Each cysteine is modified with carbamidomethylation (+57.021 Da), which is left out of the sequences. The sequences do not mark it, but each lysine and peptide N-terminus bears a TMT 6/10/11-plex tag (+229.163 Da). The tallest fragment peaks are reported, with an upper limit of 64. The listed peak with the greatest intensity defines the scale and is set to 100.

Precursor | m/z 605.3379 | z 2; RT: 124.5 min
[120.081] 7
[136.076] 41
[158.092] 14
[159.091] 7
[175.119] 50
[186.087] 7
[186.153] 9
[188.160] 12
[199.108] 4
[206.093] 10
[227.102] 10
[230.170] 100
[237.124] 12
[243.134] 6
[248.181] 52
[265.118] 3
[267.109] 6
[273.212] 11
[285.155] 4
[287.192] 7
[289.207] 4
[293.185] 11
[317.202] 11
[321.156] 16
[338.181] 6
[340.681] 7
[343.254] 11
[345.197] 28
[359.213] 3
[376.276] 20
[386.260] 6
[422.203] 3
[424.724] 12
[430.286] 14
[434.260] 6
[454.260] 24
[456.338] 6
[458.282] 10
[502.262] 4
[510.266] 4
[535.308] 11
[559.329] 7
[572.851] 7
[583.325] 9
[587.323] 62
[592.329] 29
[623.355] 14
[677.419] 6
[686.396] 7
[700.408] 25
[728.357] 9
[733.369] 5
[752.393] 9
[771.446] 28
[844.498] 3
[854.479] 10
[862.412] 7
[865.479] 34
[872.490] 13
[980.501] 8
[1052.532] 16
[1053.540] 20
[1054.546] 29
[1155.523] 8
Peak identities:
- imm. Y, 136.076
- y1-NH3, 158.092
- y1, 175.119
- cleaved tag, 230.170
- int(TY-CO), 237.124
- int(IE), 243.134
- int(TY), 265.118
- a1, 317.202
- y2-NH3, 321.156
- y2, 338.181
- b1, 345.197
- y3-NH3, 422.203
- a2, 430.286
- b2, 458.282
- y4, 510.266
- a3, 559.329
- b3, 587.323
- y5, 623.355
- b4, 700.408
- y6, 752.393
- b5, 771.446
- a6, 844.498
- b6-H2O, 854.479
- y7, 865.479
- b6, 872.490
Interpretation: DIEIATYR
P(correct): 80%
Also possible: DLEIATYR [15%]

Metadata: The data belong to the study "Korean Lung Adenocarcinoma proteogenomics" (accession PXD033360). The analysed material came from Homo sapiens. Protein digestion was performed with trypsin. The instrument was Q Exactive, and the fragmentation method was HCD.